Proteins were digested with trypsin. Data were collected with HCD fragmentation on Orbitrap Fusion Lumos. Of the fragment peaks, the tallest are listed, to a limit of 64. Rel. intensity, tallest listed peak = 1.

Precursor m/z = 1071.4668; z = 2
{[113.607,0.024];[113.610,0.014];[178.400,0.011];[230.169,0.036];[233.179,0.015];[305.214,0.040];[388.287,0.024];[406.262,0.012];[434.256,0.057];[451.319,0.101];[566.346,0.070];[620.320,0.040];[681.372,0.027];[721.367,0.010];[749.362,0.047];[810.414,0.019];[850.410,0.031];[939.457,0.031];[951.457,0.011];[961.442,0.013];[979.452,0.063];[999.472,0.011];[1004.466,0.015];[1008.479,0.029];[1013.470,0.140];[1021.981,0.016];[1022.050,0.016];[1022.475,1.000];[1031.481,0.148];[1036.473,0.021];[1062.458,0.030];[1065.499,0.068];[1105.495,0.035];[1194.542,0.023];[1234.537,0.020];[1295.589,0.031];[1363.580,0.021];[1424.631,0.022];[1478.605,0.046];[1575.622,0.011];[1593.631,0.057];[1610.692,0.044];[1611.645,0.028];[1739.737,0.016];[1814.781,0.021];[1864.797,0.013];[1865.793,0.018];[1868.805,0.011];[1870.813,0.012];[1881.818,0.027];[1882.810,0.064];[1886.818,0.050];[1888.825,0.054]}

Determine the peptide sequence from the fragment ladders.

The 2+ precursor at m/z 1071.4668 corresponds to a neutral mass of 2140.919 Da.

The y series goes from the C-terminus, and its starting value is water plus a proton (19.018):
y1 451.319: +432.301 = K(+304.21)
y2 566.346: +115.027 = D
y3 681.372: +115.026 = D
y4 810.414: +129.042 = E
y5 939.457: +129.043 = E
The gap from the last y ion to the whole peptide (MH+) is 1202.47, which corresponds to a gap, left open

The b-ion series, read from the N-terminus, with a start of 1.007 (one proton):
b1 434.256: +433.249 = E with the terminal +304.21
b ion 620.320: +186.064 = possibly W, or A + D, or E + G (order not shown)
b ion 749.362: +129.042 = E
b ion 850.410: +101.048 = T
b ion 979.452: +129.042 = E
b ion 1036.473: +57.021 = G

Between the cleavages of b 1036.473 and y 939.457, by the precursor mass: 167.00 = S(+79.97)

So far the sequence reads (+304.21)-E[186.064 Da]ETEGS(+79.97)EEDDK(+304.21), with masses in place of the unread parts.

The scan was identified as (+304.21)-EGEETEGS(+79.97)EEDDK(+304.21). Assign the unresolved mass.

186.064: GE, 186.064 by calculation
Total: 2140.918 Da calculated, 2140.919 Da from the precursor.

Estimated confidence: 0.99
Peaks accounted for: y1 451.319; y2 566.346; y3 681.372; y4 810.414; y5 939.457; b1 434.256; b3 620.320; b4 749.362; b5 850.410; b6 979.452; b7 1036.473; y6-H3PO4 1008.479; y7-H3PO4 1065.499; y8-H3PO4 1194.542; y9-H3PO4 1295.589; y10-H3PO4 1424.631; y12-H3PO4 1610.692; b6-H2O 961.442; b8-H3PO4 1105.495; b9-H3PO4 1234.537; b10-H3PO4 1363.580; b11-H3PO4 1478.605; b12-H3PO4 1593.631; a1 406.262; a4 721.367; a6 951.457; precursor-H3PO4^2 1022.475; precursor-H2O^2 1062.458; cleaved tag 305.214